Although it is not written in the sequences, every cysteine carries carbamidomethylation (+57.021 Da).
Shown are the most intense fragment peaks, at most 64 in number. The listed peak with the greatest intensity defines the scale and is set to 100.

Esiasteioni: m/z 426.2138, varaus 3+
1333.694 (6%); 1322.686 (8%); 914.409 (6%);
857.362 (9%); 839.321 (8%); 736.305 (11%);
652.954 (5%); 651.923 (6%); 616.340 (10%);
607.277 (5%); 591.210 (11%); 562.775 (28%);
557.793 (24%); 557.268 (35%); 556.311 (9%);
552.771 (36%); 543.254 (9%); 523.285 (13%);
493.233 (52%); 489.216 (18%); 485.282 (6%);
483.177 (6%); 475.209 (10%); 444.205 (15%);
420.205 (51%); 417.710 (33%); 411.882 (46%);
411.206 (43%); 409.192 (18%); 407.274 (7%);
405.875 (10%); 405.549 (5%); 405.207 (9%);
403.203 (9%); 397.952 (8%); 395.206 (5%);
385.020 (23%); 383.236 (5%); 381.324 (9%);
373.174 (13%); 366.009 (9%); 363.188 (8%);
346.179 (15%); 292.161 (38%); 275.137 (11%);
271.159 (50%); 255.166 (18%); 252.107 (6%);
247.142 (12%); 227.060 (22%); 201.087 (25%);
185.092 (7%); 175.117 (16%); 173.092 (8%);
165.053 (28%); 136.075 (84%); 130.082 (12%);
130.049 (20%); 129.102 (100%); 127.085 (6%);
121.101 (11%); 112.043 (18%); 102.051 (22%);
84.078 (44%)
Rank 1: YKAEDEEHKK, good
Mods: none; Chemical formula: C55H85N15O20; Calculated mass: 1275.6095 Da; Precursor mass error: +7.9 ppm; Matched intensity: 40%; Measured neutral mass: 1275.620 Da
Peak labels: y4++ = 271.16; y7 = 914.41; y8++ = 493.23; y9++ = 557.27; b2 = 292.16; b5 = 607.28; b6 = 736.31; y1-H2O = 129.10; y4-H2O = 523.29; b2-NH3 = 275.14; b3-NH3 = 346.18; b4-NH3 = 475.21; parent-H2O+++ = 420.21; int(KAED) = 444.21; immonium Y = 136.08

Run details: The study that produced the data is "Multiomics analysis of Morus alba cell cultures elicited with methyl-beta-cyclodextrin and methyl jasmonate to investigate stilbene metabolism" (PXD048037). The sample analysed here came from Morus alba. Sample details: material: suspension culture cells; extract: total protein, phenol extraction, tryptic digest. Protease: trypsin. Which instrument and fragmentation? 6550 iFunnel Q-TOF LC/MS and CID.